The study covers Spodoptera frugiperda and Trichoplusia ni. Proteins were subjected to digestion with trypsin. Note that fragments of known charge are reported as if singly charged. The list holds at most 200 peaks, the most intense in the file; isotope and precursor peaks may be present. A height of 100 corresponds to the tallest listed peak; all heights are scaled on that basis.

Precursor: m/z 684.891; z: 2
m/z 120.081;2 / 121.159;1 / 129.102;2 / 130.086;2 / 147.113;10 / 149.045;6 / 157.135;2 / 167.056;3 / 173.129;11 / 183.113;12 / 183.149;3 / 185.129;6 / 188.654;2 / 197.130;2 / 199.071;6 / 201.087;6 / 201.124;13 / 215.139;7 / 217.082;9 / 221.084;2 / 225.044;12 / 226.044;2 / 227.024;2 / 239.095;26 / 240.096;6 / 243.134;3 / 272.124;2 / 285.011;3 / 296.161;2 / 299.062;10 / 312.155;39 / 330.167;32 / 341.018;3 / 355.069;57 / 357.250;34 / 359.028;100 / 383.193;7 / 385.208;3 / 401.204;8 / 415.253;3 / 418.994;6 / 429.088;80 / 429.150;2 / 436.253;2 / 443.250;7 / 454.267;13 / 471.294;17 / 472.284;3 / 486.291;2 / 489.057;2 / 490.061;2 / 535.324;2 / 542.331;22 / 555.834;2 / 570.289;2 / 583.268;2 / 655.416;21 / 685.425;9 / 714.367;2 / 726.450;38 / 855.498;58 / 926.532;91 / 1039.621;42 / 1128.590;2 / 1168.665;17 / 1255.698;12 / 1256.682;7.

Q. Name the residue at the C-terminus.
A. Lysine [K].

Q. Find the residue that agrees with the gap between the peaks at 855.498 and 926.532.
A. Gap 71.034: alanine (A), residue mass 71.037.

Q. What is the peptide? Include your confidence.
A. LSELAEALANPIK
Confidence: 99%
Other candidates: none close

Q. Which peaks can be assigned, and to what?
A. y1 147.113 | y3 357.250 | y4 471.294 | y5 542.331 | y6 655.416 | y7 726.450 | y8 855.498 | y9 926.532 | y10 1039.621 | y11 1168.665 | y12 1255.698 | b2 201.124 | b3 330.167 | b4 443.250 | b7 714.367 | y1-H2O 129.102 | y1-NH3 130.086 | y4-NH3 454.267 | b2-H2O 183.113 | b3-H2O 312.155 | a2 173.129 | a4 415.253 | internal-LA-CO 157.135 | internal-LA 185.129 | internal-SE-H2O 199.071 | internal-AE 201.087 | internal-EL-CO 215.139 | internal-SE 217.082 | internal-EL 243.134 | internal-AEA 272.124 | internal-LAEA 385.208 | internal-SELA 401.204

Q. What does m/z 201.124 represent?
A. The peak at m/z 201.124 is b2: the first 2 residues (LS), charge 1+.

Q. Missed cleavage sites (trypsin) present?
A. None.

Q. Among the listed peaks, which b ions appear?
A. b2, b3, b4 and b7.

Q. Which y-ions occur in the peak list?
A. y1, y3, y4, y5, y6, y7, y8, y9, y10, y11 and y12.